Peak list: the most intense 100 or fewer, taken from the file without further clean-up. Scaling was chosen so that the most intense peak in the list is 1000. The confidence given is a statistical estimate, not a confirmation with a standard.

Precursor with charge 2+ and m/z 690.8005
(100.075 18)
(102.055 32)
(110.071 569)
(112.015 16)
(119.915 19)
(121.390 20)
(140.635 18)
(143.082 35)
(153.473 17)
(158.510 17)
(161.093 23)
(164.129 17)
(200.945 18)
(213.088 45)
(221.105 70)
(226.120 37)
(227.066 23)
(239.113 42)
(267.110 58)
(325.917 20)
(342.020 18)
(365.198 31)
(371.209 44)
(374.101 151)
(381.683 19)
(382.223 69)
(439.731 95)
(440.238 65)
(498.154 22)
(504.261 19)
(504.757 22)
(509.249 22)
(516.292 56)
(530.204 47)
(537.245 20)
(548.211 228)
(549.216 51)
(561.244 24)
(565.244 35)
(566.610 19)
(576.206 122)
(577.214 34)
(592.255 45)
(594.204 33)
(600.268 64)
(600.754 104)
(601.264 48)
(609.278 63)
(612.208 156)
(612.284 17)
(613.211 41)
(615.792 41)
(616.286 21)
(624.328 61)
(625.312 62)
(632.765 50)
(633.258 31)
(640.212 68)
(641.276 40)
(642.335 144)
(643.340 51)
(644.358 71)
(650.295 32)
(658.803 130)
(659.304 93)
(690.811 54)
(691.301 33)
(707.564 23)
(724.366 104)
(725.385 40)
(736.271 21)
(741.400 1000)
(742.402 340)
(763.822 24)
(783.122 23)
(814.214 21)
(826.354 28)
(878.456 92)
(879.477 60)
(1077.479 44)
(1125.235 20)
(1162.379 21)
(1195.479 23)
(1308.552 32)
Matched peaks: 516.292 (y4); 644.358 (y5); 741.400 (y6); 371.209 (y6^2); 878.456 (y7); 439.731 (y7^2); 504.261 (y8^2); 227.066 (b2); 374.101 (b3); 640.212 (b5); 100.075 (y1-H2O); 724.366 (y6-NH3); 576.206 (b5-CH4SO); 612.208 (a5); 658.803 (p-CH4SO^2); 226.120 (int(PQ)); 239.113 (int(EH-CO)); 267.110 (int(EH)); 382.223 (int(PQR)); 624.328 (int(PQRQN)); 102.055 (imm E); 110.071 (imm H); 577.214 (b5-CH4SO+i); 613.211 (a5+i); 659.304 (p-CH4SO^2+i); 742.402 (y6+i)
Proposed sequence: [-17.0265]-QDM[+15.9949]EHPQRQNV
Confidence: 99%
PTMs: cyclisation to pyroglutamate on the N-terminus and oxidation on M3 | Calculated monoisotopic mass: 1379.5888 Da | Error: -1.7 ppm | Share of listed intensity explained: 61% | Source protein: Zyxin (ZYX, Q15942) | Residues: 368-378 | Measured neutral mass: 1379.586 Da

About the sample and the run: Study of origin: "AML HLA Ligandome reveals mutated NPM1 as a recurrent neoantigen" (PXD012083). The biological source of the sample is Homo sapiens. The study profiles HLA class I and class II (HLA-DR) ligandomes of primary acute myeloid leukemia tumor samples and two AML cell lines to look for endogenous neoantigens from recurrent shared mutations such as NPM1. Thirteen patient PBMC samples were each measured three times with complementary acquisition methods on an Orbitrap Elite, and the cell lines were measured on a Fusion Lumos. Cell lysis, HLA class I capture with W6/32 or HLA-DR capture with L243 on Protein A Sepharose, acetic acid elution, MWCO filtration, C18 StageTip desalting; nanoLC-MS/MS on in-house C18 columns, Orbitrap Elite (patients) or Fusion Lumos (cell lines). Sample conditions: material: peripheral blood mononuclear cells; clinical group: acute myeloid leukemia; extract: HLA-bound peptides (immunoprecipitation). No enzymatic digestion preceded the measurement of these peptides. The fragments were produced by HCD.